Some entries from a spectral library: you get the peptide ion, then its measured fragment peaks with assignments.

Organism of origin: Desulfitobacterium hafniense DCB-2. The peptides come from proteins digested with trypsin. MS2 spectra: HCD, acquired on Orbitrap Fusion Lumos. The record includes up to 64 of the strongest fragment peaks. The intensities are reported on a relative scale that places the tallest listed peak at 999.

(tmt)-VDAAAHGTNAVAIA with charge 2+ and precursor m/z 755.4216
110.072 240 imm H
157.135 24
186.089 15 NA internal
195.090 41 HG internal
230.173 49 tag ion
255.111 22 GTN-H2O internal
273.122 28 GTN internal
285.159 15 NAV internal
287.138 20 TNA internal
301.247 22 a1
326.149 16
329.242 36 b1
344.160 55 GTNA internal
383.728 79
397.726 282
410.183 32 HGTN internal
412.239 17
426.237 325 b7²⁺
444.271 155 b2
453.758 50
454.748 43
462.764 58
467.756 177 b8-H2O²⁺
476.761 233 b8²⁺
481.221 59
487.313 17 a3
489.259 18
497.772 26
502.267 61
510.781 87
511.273 77
511.770 99
515.309 111 b3
515.773 22
519.786 184
524.778 363 b9-H2O²⁺
533.289 14
533.783 844 b9²⁺
546.300 48
546.792 29
551.292 17
552.258 15
555.305 122
558.351 43 a4
560.297 167 b10-H2O²⁺
560.792 35 b10-NH3²⁺
569.302 999 b10²⁺
586.346 352 b4
595.834 34
596.326 91
603.373 31
604.840 106
609.832 33 b11-H2O²⁺
610.324 28 b11-NH3²⁺
618.837 133 b11²⁺
629.389 79 a5
645.843 18 b12-NH3²⁺
654.356 52 b12²⁺
657.384 857 b5
694.335 16
766.449 73 a6
794.445 165 b6
851.467 42 b7
1066.559 26 b9
ID confidence: 0.99

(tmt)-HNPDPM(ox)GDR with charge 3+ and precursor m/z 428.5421
110.072 161 imm H
115.088 81
116.072 97
137.825 73
144.750 74
146.083 108
149.950 86
158.094 89 y1-NH3
158.119 256
160.907 81
165.846 92
170.122 165
173.151 184
175.120 410 y1
178.248 109
178.254 623
181.098 94
184.120 89 b1²⁺
185.093 94
192.370 75
192.395 88
208.955 197
213.089 224
220.292 89
220.886 108
222.684 75
230.172 345 tag ion
238.896 186
240.645 89
241.142 254 b2²⁺
243.156 103
246.439 85
251.252 80
258.902 176
296.135 93 y5²⁺
297.463 86
314.872 131
316.869 111
317.664 112
319.803 107
324.000 87
332.850 168
334.845 231
334.857 374
339.237 135 a1
345.222 105
347.170 191 y3
359.032 406
360.259 83
367.233 759 b1
384.260 97
404.193 116
404.915 90
410.769 105
415.017 95
430.207 109 y4-CH4SO
453.283 119 a2
481.277 592 b2
527.262 999 y5-CH4SO
591.260 239 y5
652.273 107
663.506 94
877.787 95
903.226 107
ID confidence: 0.90
Other contenders: (tmt)-HNPDP(ox)MGDR, 0.05

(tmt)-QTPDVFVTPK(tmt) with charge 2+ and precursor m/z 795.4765
110.072 165
120.082 79 imm F
173.151 47
176.161 59
178.250 216
178.256 147
186.154 60
188.161 46
213.088 126 PD internal
230.172 697 tag ion
230.179 51
247.146 45 VF internal
247.199 40
301.210 55
312.158 195 PDV internal
314.137 72 TPD internal
315.205 45
330.237 209 a1
358.232 605 b1
376.279 287 y1
385.211 39
400.279 39
402.258 78
413.206 37 TPDV internal
415.253 140
431.233 60
431.285 192 a2
433.301 73
459.227 73 PDVF internal
459.280 414 b2
473.333 999 y2
513.364 40
515.342 50
530.355 49
546.386 41
556.371 51 y3-H2O
558.296 41 PDVFV internal
572.366 41
574.381 292 y3
627.336 39
654.333 41 b4-NH3
659.345 40 PDVFVT internal
671.362 551 b4
673.450 100 y4
677.179 45
700.425 81
742.437 39 a5
770.430 264 b5
778.528 38
799.493 58
820.517 79 y5
856.513 40
917.500 344 b6
919.585 97 y6
988.571 64 a7
1016.568 189 b7
1099.606 63 b8-H2O
1117.617 146 b8
1131.669 180 y8
1195.656 41
1232.715 52 y9
1431.811 111
1434.827 39
1435.818 84
ID confidence: 0.99

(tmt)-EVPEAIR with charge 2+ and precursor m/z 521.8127
110.072 261
116.072 69
136.077 95
156.078 250
158.094 141 y1-NH3
167.094 110
175.120 622 y1
183.151 104
188.161 53
199.088 121
199.109 54
213.100 307
216.100 67
227.083 60
227.104 103
230.172 999 tag ion
235.121 57
239.116 80
257.126 97
271.179 72 y2-NH3
298.142 156 PEA internal
313.246 64
315.262 59
329.241 74
331.220 207 a1
342.667 81
343.257 100
347.659 54
359.216 508 b1
359.243 158 y3
376.279 168
411.226 63 PEAI internal
429.305 56
430.289 107 a2
443.285 200
458.285 412 b2
463.311 97
493.283 60
494.285 73
530.239 101
543.348 84
547.266 141
568.313 105 y5-NH3
573.348 111
585.339 224 y5
592.354 102
630.370 333
656.386 68 a4
684.325 81
684.381 361 b4
701.443 138
727.424 104 a5
729.438 153
755.418 389 b5
781.377 92
784.408 110
802.491 126
803.494 126
813.452 67
830.485 67
884.487 261
885.488 427
887.497 275
888.496 327
ID confidence: 0.95

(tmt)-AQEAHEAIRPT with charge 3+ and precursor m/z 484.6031
102.056 66 y1-H2O
105.067 62
110.072 999 imm H
136.077 57
146.061 106
156.078 61
174.056 152
175.088 53
175.120 145
178.251 179
185.057 110
217.120 86 y2
221.105 39
230.172 352 tag ion
239.116 108
249.101 107
267.111 216
273.215 88 a1
278.116 89
295.107 73
301.177 165
301.210 148 b1
317.196 107
318.237 37
360.133 38
369.712 42
372.215 48
372.285 255
375.277 65
376.280 335
377.160 73
383.709 50 b5²⁺
388.218 45
401.730 66
408.235 38
416.249 43
422.252 107
422.753 151
423.255 167
429.270 263 b2
447.241 38
447.317 282
447.742 51
470.276 47 EAIR internal
472.312 53
487.312 51
500.308 107
504.340 37
527.308 51
530.320 74 a3
557.346 136 y5
558.314 299 b3
574.375 72
576.361 108
601.357 133 a4
614.331 44
616.339 48
629.352 354 b4
686.389 171 y6
690.405 147
702.432 87
823.449 60 y7
831.423 45
831.476 76
ID confidence: 0.99